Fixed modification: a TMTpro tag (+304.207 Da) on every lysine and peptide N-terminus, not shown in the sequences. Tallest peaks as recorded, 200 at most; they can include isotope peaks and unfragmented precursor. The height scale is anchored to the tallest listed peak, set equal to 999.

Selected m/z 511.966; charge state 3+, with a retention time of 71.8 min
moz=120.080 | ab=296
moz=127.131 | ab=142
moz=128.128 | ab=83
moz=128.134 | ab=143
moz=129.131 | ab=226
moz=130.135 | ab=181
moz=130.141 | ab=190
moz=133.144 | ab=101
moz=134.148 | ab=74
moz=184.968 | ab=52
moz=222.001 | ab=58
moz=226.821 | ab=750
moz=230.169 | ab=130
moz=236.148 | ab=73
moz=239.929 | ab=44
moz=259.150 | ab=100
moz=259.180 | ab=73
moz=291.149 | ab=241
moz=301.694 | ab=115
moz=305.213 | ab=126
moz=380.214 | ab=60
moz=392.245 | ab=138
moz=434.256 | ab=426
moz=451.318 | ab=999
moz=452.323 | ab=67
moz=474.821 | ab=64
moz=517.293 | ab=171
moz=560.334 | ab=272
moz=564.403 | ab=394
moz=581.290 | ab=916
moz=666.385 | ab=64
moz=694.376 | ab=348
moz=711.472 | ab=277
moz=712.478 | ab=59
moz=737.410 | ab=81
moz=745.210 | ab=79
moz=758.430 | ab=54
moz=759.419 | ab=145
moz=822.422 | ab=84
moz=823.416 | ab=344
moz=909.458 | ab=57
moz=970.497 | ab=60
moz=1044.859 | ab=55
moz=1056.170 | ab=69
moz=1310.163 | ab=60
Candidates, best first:
  EM(+15.99)IEFLK, probability 99%
Mods: oxidation on M2 | Chemical formula: C58[13C]14H118N10[15N]4O19S | Calculated monoisotopic mass: 1532.8769 Da | Matched intensity: 68% | Backbone bonds with an ion: 6 of 6 | Source protein: ATP synthase subunit alpha (atpA, Q6MGM5) | Residues: 461-467 | Taxon: Bdellovibrio bacteriovorus | Order not fixed by the main ion series: none
Labelled peaks: [(120.080, "imm. F"), (127.131, "tag reporter"), (128.128, "tag reporter"), (128.134, "tag reporter"), (129.131, "tag reporter"), (130.135, "tag reporter"), (130.141, "tag reporter"), (133.144, "tag reporter"), (134.148, "tag reporter"), (305.213, "whole tag"), (434.256, "b1"), (451.318, "y1"), (452.323, "y1 13C"), (517.293, "b2-CH4SO"), (564.403, "y2"), (581.290, "b2"), (666.385, "a3"), (694.376, "b3"), (711.472, "y3"), (712.478, "y3 13C"), (759.419, "b4-CH4SO"), (823.416, "b4")]

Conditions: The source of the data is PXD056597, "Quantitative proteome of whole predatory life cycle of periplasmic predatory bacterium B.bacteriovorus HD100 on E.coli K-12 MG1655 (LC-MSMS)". The sample analysed here came from Bdellovibrio bacteriovorus HD100. Conditions of this sample: strain: HD100 and K-12 MG1655; material: cell pellet; genotype: wild type; medium: Ca/HEPES buffer. The proteins had been digested by trypsin. MS instrument: Orbitrap Fusion Lumos.